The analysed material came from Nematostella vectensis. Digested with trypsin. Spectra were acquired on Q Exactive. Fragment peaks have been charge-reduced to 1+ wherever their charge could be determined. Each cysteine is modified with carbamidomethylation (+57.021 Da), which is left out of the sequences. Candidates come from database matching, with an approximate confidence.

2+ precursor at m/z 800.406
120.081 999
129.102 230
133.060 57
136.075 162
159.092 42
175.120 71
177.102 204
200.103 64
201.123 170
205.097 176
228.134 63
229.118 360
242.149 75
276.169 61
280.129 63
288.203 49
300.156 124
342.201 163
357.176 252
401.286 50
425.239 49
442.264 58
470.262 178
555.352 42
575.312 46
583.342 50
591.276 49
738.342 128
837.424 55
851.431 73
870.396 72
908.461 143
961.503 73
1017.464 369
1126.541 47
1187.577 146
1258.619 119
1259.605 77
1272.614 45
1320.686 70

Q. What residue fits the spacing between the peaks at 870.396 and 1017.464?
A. Subtraction gives 147.068, which matches the residue mass of phenylalanine (F) (147.068).

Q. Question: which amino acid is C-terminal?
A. G = glycine.

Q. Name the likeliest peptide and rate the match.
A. LDIAGIFKEFEGFGG 0.99

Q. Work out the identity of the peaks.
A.
- 120.081: imm F
- 133.060: y2
- 177.102: int(GF-28)
- 201.123: a2
- 205.097: int(GF)
- 229.118: b2
- 242.149: int(IAG)
- 276.169: int(FK)
- 280.129: y3
- 300.156: int(DIA)
- 342.201: b3
- 357.176: int(DIAG)
- 442.264: a5
- 470.262: b5
- 555.352: a6
- 583.342: b6
- 870.396: y8
- 1017.464: y9
- 1187.577: y11
- 1320.686: b12

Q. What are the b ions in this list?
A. b2, b3, b5, b6 and b12.

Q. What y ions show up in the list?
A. y2, y3, y8, y9 and y11.

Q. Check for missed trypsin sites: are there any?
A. 1 in total, after K8.